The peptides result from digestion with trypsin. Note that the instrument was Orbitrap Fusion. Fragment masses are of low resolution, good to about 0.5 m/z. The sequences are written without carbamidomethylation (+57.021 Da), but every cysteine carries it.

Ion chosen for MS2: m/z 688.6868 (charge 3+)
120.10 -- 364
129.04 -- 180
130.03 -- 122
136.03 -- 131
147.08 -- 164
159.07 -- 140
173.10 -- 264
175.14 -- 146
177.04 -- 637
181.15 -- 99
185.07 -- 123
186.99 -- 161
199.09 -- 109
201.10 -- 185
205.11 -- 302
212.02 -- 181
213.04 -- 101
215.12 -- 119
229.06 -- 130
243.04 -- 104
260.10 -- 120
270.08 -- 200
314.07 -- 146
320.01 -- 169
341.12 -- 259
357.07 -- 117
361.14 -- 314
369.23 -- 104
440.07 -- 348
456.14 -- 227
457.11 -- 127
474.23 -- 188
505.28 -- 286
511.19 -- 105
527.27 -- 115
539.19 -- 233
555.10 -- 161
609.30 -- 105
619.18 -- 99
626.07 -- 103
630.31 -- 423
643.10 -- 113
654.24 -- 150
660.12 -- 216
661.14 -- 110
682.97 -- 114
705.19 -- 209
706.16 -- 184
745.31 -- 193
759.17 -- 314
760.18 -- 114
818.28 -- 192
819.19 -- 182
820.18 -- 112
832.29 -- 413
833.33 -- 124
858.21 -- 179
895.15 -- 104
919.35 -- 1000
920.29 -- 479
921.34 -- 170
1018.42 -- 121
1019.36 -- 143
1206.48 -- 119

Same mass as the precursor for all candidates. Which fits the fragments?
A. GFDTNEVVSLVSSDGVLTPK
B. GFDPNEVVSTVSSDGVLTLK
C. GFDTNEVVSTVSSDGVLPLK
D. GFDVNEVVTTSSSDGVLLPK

Option: B; peptide: GFDPNEVVSTVSSDGVLTLK. The b and y ion matches total 4 for A, 16 for B, 7 for C and 6 for D.

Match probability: 99%
Peaks accounted for: F immonium at 120.10, y1 at 147.08, a2 at 177.04, y3 2+ at 181.15, b2-H2O at 186.99, b2 at 205.11, y2-NH3 at 243.04, y2 at 260.10, b3 at 320.01, y3 at 361.14, y4 at 474.23, y6 at 630.31, b6-NH3 at 643.10, b6 at 660.12, b6 iso1 at 661.14, y7 at 745.31, b7 at 759.17, b7 iso1 at 760.18, y8 at 832.29, y8 iso1 at 833.33, b8 at 858.21, y9 at 919.35, y9 iso1 at 920.29, y10 at 1018.42, y12 at 1206.48